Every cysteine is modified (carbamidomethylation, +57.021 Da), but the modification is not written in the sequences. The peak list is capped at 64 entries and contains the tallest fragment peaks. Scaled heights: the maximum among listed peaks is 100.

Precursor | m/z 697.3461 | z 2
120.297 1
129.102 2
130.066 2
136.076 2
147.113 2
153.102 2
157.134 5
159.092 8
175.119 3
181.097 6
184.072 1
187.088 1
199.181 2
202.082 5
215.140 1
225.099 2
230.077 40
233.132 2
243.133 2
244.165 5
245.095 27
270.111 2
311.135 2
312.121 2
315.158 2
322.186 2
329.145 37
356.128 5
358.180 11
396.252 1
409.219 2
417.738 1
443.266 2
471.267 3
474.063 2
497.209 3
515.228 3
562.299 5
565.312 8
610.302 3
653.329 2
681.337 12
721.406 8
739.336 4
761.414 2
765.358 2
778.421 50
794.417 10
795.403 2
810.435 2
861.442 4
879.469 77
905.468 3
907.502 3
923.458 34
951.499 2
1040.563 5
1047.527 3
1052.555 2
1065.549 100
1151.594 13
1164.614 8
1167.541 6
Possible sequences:
#1 NDVWTGGVYQVR, firm
Mods: none
Theoretical neutral mass: 1392.6786 Da
Precursor error: -0.7 ppm
Explained intensity: 62%
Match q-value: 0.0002
Observed mass: 1392.678 Da
Order not fixed by the main ion series: N1-D2, G7-V8, Y9-V11
Ions assigned: 136.076 -> immonium Y | 159.092 -> immonium W | 175.119 -> y1 | 202.082 -> a2 | 230.077 -> b2 | 311.135 -> b3-18 | 312.121 -> b3-17 | 329.145 -> b3 | 515.228 -> b4 | 565.312 -> y4 | 721.406 -> y6 | 778.421 -> y7 | 879.469 -> y8 | 1065.549 -> y9 | 1164.614 -> y10

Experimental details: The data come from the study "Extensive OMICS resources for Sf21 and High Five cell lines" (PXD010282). Species in the dataset: Spodoptera frugiperda and Trichoplusia ni. The protein sample was treated with trypsin for digestion. Peaks come from MaxQuant's processed lists, in which most multiply charged fragments are given as 1+.